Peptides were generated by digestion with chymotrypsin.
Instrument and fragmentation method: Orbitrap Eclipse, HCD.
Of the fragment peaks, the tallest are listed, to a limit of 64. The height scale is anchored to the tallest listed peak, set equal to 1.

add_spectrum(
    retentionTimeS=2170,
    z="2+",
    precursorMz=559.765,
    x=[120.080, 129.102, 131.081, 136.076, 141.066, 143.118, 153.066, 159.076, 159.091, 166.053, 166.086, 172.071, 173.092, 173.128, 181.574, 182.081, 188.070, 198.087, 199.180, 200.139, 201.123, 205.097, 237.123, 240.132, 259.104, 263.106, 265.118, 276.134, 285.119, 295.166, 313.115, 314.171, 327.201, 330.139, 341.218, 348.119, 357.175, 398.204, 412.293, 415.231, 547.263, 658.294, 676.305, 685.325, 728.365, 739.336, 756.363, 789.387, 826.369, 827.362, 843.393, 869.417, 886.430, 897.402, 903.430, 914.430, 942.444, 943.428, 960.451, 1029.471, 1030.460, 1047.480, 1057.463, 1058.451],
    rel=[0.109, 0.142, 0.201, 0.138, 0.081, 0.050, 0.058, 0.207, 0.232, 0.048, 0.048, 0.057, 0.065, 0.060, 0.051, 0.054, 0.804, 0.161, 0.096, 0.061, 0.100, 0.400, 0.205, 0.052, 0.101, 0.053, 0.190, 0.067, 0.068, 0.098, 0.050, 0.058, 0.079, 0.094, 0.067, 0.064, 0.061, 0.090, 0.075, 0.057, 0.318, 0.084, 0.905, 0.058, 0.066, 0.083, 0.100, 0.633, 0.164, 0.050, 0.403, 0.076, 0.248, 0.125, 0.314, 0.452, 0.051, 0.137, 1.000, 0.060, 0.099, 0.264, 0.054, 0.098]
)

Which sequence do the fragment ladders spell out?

The precursor is at m/z 559.765, its charge is 2+, and its neutral mass is 1117.515 Da.

y series, reading in from the C-terminus, initial value water plus a proton (19.018):
y1 205.097: +186.079 = W
y2 276.134: +71.037 = A
y4 547.263: +271.129 = a gap that fits D + R (order open)
y5 676.305: +129.042 = E
y6 789.387: +113.082 = L/I
y7 903.430: +114.043 = N
y8 960.451: +57.021 = G
y9 1047.480: +87.029 = S
Last y -> MH+ (whole peptide): 71.04 = A

Reading the b ions from the N-terminus, with a proton (1.007) as the start:
b2 159.076: +158.069 = a gap that fits A + S, or G + T (order open)
b4 330.139: +171.063 = a gap that fits G + N (order open)
b 728.365: +398.226 = a stretch of undetermined residues
b 843.393: +115.028 = D
b 914.430: +71.037 = A
Delta (MH+ - H2O - last b): 186.08 = W

The complement of y 547.263 lies 156.10 from b 728.365: R

We match the spectrum to ASGNLERDAW, calculated mass 1117.515 Da. The masses do not tell L from I, so that choice is not read from the ladders.

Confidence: 0.99
Peak assignments: 131.081 [a2] | 141.066 [b2-H2O] | 159.076 [b2] | 159.091 [immonium W] | 172.071 [int GN] | 198.087 [b3-H2O] | 205.097 [y1] | 259.104 [int SGN] | 276.134 [y2] | 313.115 [b4-NH3] | 330.139 [b4] | 357.175 [int NLE] | 547.263 [y4] | 658.294 [y5-H2O] | 676.305 [y5] | 728.365 [b7] | 789.387 [y6] | 826.369 [b8-NH3] | 843.393 [b8] | 886.430 [a9] | 897.402 [b9-NH3] | 903.430 [y7] | 914.430 [b9] | 942.444 [y8-H2O] | 943.428 [y8-NH3] | 960.451 [y8] | 1029.471 [y9-H2O] | 1030.460 [y9-NH3] | 1047.480 [y9]